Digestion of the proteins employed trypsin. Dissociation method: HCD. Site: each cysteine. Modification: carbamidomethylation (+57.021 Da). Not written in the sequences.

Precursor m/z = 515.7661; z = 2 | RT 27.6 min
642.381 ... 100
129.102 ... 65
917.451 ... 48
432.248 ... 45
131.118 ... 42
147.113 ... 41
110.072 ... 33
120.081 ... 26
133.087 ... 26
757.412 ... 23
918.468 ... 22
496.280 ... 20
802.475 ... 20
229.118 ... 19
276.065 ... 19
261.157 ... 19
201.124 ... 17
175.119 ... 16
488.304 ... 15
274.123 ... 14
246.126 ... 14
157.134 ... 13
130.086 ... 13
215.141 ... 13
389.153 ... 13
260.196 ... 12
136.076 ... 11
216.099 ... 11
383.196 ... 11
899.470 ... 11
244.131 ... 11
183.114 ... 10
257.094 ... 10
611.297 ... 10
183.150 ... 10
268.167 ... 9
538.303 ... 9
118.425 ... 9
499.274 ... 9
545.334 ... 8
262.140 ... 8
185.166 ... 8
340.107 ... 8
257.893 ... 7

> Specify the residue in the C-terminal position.
Lysine (K).

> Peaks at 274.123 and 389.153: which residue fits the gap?
A residue mass of 115.027, that of aspartate (D), matches the observed gap of 115.030.

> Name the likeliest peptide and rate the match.
#1 ICDPIGLDK, confident

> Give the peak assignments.
y1 = 147.113 | y2 = 262.140 | y4 = 432.248 | y5 = 545.334 | y6 = 642.381 | y7 = 757.412 | y8 = 917.451 | b2 = 274.123 | b3 = 389.153 | y1-H2O = 129.102 | y1-NH3 = 130.086 | y2-H2O = 244.131 | a2 = 246.126 | internal-PIG = 268.167 | internal-DPIG = 383.196 | internal-PIGLD = 496.280

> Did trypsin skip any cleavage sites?
No missed cleavages.

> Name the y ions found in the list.
y1, y2, y4, y5, y6, y7 and y8.